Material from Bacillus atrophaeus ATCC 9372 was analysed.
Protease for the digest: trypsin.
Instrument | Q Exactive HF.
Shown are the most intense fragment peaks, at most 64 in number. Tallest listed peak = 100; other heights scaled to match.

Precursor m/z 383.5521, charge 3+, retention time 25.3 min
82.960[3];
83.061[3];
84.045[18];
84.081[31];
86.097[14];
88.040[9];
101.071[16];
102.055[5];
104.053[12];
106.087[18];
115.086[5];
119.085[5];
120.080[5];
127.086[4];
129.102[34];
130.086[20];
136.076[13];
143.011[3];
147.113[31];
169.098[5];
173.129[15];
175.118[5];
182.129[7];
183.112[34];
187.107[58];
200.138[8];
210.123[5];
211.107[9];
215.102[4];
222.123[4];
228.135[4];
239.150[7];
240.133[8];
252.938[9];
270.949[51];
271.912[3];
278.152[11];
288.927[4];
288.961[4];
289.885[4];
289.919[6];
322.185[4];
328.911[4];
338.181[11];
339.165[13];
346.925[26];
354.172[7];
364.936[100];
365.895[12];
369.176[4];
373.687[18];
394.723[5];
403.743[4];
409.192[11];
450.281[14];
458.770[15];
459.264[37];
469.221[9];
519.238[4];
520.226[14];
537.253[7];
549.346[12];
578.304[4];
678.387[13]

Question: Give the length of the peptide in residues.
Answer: The peptide has 9 residues.

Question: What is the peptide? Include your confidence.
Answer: DVQKEVFRK
Assignment confidence: 99%

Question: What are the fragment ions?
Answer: imm E-H2O 84.045 | imm K-NH3 84.081 | a1 88.040 | imm Q 101.071 | imm E 102.055 | imm F 120.080 | y1-H2O 129.102 | y1-NH3 130.086 | y1 147.113 | a2 187.107 | b2 215.102 | y6²⁺ 403.743 | y3 450.281 | y7-H2O²⁺ 458.770 | y7-NH3²⁺ 459.264 | y4 549.346 | y5 678.387

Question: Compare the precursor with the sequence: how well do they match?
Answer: Using the theoretical m/z of 383.5523, one obtains an error of -0.4 ppm.

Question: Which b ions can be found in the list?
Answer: b2.

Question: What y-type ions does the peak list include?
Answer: y1, y3, y4, y5 and y6.